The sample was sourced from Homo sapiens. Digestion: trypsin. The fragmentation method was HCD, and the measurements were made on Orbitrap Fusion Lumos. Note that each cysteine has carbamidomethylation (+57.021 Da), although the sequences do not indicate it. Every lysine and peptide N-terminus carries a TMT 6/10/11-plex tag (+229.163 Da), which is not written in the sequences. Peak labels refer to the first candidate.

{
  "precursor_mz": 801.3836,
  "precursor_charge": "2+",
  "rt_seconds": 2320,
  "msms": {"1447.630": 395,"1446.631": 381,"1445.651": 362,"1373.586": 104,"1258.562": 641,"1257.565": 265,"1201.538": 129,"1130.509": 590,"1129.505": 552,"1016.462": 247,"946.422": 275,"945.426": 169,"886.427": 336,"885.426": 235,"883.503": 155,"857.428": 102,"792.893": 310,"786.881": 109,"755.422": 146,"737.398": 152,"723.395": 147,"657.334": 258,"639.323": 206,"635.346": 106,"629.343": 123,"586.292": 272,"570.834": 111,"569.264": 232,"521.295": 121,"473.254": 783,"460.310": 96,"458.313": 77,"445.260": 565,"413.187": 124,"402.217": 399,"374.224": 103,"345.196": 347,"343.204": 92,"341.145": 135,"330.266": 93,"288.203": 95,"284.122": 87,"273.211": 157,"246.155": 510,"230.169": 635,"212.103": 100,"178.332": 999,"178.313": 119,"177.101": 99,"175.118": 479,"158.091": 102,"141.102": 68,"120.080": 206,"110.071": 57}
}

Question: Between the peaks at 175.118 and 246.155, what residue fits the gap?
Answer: Here the gap is 71.037, a match for alanine (A) with its residue mass of 71.037.

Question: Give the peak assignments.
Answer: 158.091 [y1-NH3] | 175.118 [y1] | 212.103 [int. PN] | 230.169 [whole tag] | 246.155 [y2] | 341.145 [int. PNE] | 345.196 [b1] | 374.224 [a2] | 402.217 [b2] | 413.187 [int. PSPM] | 445.260 [a3] | 473.254 [b3] | 569.264 [y5-NH3] | 586.292 [y5] | 629.343 [a5] | 639.323 [b5-H2O] | 657.334 [b5] | 885.426 [b7] | 945.426 [y8] | 1016.462 [b8] | 1129.505 [y10] | 1130.509 [y10 M+1] | 1257.565 [y12]

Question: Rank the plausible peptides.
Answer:
  DGAPSPMMPNEAR (confidence 99%)

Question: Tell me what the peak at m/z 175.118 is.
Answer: Identity of m/z 175.118: y1 - the last residue (R), charge 1+.